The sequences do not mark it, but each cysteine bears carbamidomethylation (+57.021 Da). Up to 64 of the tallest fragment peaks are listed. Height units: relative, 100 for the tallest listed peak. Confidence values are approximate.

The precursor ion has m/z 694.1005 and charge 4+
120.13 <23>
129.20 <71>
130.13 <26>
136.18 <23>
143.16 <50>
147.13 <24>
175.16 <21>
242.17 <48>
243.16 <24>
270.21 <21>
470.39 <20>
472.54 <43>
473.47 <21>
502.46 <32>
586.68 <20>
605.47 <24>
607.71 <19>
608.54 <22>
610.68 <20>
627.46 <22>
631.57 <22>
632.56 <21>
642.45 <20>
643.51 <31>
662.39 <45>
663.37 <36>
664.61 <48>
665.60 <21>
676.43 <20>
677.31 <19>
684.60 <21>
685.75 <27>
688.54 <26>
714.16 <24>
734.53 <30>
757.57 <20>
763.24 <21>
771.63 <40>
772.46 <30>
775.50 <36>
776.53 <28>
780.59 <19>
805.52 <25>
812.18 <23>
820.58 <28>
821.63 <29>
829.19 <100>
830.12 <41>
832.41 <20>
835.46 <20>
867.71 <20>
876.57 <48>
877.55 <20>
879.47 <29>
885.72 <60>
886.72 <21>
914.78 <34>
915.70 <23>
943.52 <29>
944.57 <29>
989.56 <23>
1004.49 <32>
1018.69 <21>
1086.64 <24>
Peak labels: {"829.19": "y14++", "885.72": "y15++", "876.57": "b7", "242.17": "b2", "664.61": "y11++", "771.63": "y13++", "1004.49": "b8", "734.53": "y6", "714.16": "y12++", "605.47": "y5", "1086.64": "y9", "120.13": "imm F", "175.16": "y1", "877.55": "b7 isotope", "757.57": "y19+++", "835.46": "y7", "780.59": "b13++"}
Call: LKDM(+15.99)DQEQIDDVLKNHTEIVFAR
Reliability: 99%
Precursor mass error: -0.8 ppm
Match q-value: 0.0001
Stretches of unproven order: L1-K2, D3-M4, D5-E7, N15-H16, I19-A22

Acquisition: The sample was obtained from Exaiptasia diaphana. The sample: material: host tissue fraction (symbionts removed). Proteins were digested with trypsin. For these measurements the instrument was Orbitrap Fusion Lumos and fragmentation was done by HCD. Expect fragment mass errors of up to 0.5 m/z.